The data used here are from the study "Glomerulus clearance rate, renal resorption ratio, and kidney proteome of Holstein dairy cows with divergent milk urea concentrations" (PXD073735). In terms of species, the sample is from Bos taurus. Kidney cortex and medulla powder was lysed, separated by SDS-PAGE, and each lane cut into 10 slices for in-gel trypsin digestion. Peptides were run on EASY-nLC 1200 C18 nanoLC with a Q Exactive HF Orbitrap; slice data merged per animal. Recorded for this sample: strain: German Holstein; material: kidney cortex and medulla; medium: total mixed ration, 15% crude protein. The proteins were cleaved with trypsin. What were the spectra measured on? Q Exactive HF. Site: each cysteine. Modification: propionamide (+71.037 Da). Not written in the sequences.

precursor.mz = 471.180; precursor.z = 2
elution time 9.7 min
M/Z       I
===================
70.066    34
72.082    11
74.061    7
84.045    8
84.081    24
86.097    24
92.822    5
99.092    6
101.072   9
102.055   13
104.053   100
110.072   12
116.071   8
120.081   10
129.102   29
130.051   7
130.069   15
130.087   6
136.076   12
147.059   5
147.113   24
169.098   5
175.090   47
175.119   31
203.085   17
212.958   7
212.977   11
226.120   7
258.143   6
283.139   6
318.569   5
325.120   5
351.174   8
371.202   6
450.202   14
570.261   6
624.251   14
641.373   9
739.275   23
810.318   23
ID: MADCCEK 99%
Mods: only the fixed ones; Molecular formula: C35H60N10O14S3; Share of listed intensity explained: 56%; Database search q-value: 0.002; From protein: Albumin (ALB, P02769); Termini: one end was not made by the enzyme
Identified fragments:
147.113  y1
450.202  y3
624.251  y4
739.275  y5
810.318  y6
203.085  b2
129.102  y1-H2O
130.087  y1-NH3
258.143  y2-H2O
175.090  a2
84.045  E-H2O immonium
84.081  K-NH3 immonium
102.055  E immonium
104.053  M immonium